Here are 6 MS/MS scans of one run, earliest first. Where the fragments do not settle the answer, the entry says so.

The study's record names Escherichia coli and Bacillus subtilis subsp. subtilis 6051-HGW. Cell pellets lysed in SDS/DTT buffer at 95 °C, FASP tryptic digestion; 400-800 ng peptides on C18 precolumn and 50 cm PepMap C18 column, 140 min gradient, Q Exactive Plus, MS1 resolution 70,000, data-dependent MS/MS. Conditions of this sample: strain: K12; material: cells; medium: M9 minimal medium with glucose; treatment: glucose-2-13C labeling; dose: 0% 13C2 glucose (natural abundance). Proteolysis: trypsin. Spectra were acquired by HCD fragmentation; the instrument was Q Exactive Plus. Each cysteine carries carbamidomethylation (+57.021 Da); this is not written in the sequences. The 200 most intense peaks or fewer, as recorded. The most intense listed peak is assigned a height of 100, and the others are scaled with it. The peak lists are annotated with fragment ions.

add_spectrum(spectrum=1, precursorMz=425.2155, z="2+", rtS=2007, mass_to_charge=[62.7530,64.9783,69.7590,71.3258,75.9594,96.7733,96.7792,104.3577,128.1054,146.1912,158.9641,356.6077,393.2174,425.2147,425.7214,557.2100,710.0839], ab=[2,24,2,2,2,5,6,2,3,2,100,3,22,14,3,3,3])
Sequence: none found

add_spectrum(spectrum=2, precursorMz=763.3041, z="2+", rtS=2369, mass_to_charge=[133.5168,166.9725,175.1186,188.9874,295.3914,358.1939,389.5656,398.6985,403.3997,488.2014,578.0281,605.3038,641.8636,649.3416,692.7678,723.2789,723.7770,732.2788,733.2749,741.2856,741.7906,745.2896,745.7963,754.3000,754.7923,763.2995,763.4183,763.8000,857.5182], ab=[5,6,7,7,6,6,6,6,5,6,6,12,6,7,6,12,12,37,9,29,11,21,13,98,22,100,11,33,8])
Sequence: no confident match

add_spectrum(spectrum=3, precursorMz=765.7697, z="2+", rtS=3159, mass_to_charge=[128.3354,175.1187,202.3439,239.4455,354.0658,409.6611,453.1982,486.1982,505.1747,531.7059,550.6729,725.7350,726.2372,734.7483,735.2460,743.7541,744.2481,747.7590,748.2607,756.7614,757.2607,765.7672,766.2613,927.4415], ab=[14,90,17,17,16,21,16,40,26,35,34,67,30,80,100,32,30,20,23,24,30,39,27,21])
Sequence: unknown

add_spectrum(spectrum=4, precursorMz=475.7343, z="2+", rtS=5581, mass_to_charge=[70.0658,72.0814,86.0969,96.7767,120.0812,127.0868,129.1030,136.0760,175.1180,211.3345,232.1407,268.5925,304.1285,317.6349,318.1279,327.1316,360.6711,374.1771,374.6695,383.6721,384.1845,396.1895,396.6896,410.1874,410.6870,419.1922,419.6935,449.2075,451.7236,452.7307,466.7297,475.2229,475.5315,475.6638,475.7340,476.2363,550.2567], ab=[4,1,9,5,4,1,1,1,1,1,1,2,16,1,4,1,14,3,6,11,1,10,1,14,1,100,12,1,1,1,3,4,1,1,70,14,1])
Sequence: not identified

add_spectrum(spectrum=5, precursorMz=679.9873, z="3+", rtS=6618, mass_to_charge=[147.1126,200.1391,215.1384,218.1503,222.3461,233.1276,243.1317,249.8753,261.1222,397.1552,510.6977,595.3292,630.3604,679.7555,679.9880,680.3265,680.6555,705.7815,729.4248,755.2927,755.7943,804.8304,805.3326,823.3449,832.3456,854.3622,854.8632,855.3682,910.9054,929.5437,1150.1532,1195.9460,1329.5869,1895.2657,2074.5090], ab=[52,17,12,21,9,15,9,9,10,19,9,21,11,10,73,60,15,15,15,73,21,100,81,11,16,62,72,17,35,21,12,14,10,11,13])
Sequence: unidentified

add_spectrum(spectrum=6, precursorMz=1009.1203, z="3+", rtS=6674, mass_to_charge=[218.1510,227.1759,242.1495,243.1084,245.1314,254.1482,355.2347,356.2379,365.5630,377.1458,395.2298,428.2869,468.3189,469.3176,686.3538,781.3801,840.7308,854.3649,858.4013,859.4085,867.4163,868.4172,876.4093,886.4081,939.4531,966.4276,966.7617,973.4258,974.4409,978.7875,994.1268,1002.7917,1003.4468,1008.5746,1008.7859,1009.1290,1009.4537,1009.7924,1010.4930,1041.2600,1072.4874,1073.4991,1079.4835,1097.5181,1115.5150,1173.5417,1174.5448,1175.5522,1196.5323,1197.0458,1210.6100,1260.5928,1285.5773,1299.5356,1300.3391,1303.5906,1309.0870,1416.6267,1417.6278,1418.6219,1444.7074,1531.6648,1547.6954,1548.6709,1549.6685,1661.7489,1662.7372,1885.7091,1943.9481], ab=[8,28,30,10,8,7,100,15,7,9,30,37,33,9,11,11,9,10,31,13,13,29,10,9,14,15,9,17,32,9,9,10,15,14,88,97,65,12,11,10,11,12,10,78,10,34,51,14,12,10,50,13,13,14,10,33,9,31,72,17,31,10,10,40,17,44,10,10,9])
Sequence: unassigned
A peptide near this m/z would explain some peaks: LIQLMNETVDGDYQTFK (2+, m/z 1007.99): 227.18 = b2, 355.23 = b3, 395.23 = y3, 468.32 = b4, 686.35 = y5, 858.40 = y7, 973.43 = y8, 1072.49 = y9, 1173.54 = y10, 1416.63 = y12